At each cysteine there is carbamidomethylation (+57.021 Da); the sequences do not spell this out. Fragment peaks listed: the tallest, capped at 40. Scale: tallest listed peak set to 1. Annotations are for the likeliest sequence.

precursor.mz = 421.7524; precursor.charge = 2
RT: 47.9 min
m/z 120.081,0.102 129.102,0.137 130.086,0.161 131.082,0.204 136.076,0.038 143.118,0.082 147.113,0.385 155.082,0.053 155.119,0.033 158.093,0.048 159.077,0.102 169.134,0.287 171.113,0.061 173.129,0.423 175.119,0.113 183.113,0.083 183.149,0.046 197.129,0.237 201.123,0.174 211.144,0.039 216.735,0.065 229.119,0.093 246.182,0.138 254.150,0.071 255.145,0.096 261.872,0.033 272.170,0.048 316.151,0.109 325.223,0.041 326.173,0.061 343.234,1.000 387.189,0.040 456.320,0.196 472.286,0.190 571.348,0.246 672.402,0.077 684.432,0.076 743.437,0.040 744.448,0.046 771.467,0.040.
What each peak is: 147.113 is y1+ +K, 246.182 is y2+ +V, 343.234 is y3+ +P, 456.320 is y4+ +I, 571.348 is y5+ +D, 684.432 is y6+ +L, 771.467 is y7+ +S, 159.077 is b2+ +AS, 387.189 is b4+ +LD, 129.102 is y1-H2O+, 130.086 is y1-NH3+, 325.223 is y3-H2O+, 254.150 is b3-H2O+, 131.082 is a2+, 169.134 is internal PV-CO, 173.129 is internal SL-CO, 183.113 is internal SL-H2O, 183.149 is internal IP-CO, 197.129 is internal PV, 201.123 is internal SL, 211.144 is internal IP, 229.119 is internal LD, 316.151 is internal SLD, 326.173 is internal DIP
Best candidate: ASLDIPVK, confident
Chemical formula: C38H67N9O12
Calculated monoisotopic mass: 841.4909 Da
Error: -0.8 ppm
Matched intensity: 80%
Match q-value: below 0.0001
Protein: Chaperone protein PmfD (pmfD, P53520)
Organism: Proteus mirabilis
Residues the ladder does not order: none

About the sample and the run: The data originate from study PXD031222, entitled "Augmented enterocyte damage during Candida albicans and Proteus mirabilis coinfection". The study's record names Candida albicans and Proteus mirabilis HI4320. The study asks why coinfection of enterocytes with Candida albicans and Proteus mirabilis causes more host cell damage than either microbe alone. For proteomics, P. mirabilis was grown in plain cell culture medium (KBM) or in Candida-conditioned KBM (CCM) for 5 h. Bacterial pellets (proteome) and supernatants (secretome) were analysed to compare hemolysin HpmA abundance. Recorded for this sample: strain: HI4320; medium: KBM cell culture medium; treatment: none (unconditioned medium); time: 5 h. For digestion, trypsin was used. Mass spectrometer: Q Exactive HF.